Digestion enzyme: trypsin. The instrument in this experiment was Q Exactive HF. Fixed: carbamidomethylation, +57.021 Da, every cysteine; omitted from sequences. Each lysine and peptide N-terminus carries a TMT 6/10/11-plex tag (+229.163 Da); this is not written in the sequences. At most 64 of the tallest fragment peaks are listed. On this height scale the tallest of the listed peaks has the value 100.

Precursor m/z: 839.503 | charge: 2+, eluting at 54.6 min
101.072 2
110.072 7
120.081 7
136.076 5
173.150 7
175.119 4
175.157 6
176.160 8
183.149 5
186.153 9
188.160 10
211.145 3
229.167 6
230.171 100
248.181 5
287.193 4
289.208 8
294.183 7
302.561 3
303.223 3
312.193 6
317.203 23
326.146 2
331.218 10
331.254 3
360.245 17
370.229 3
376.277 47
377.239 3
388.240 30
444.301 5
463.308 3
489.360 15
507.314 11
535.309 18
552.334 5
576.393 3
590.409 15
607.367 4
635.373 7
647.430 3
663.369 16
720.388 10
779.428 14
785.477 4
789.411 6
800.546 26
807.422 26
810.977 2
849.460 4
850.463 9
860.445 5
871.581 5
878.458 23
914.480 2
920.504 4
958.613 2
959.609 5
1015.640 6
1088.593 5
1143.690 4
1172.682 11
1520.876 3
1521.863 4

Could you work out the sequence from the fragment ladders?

For precursor m/z 839.503 and charge 2+: neutral mass 1676.991 Da.

y series, C-terminal residue first, counted from water plus a proton (19.018):
y1 376.277: +357.259 = K(+229.16)
y2 489.360: +113.083 = L/I
y3 590.409: +101.049 = T
y5 800.546: +210.137 = a gap consistent with L/I + P
y6 871.581: +71.035 = A
y7 958.613: +87.032 = S
y8 1015.640: +57.027 = G
y9 1143.690: +128.050 = Q
Step from the final y ion to the whole peptide (MH+): 534.31 = an unassigned stretch

b ions in order from the N-terminus, measured from a proton (1.007):
b1 317.203: +316.196 = S with the terminal +229.16
b2 388.240: +71.037 = A
b3 535.309: +147.069 = F
b4 663.369: +128.060 = Q
b5 720.388: +57.019 = G
b6 807.422: +87.034 = S
b7 878.458: +71.036 = A
b9 1088.593: +210.135 = a gap consistent with L/I + P
Step from the last b ion to MH+ less water: 571.40 = an unassigned stretch

Result: SAFQGSA[210.135]TLK, incomplete where a mass is shown. I and L are not distinguished.

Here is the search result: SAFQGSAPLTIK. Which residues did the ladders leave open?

210.135 = PL (calculated 210.137)
The peptide's calculated mass is 1676.987 Da.

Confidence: almost certain, 99%
Fragment assignments: 230.17 [intact tag], 376.28 [y1+], 388.24 [b2+], 800.55 [y5+], 807.42 [b6+], 317.20 [b1+], 878.46 [b7+], 535.31 [b3+], 360.25 [a2+], 663.37 [b4+], 489.36 [y2+], 590.41 [y3+], 779.43 [a6+], 507.31 [a3+], 720.39 [b5+], 850.46 [a7+], 289.21 [a1+], 635.37 [a4+], 294.18 [int(PLT-H2O)], 120.08 [imm F], 789.41 [b6-H2O+], 312.19 [int(PLT)], 1015.64 [y8+], 860.45 [b7-H2O+], 183.15 [int(PL-CO)], 1088.59 [b9+], 871.58 [y6+], 1143.69 [y9+], 370.23 [b2-H2O+], 211.15 [int(PL)], 958.61 [y7+], 101.07 [imm Q]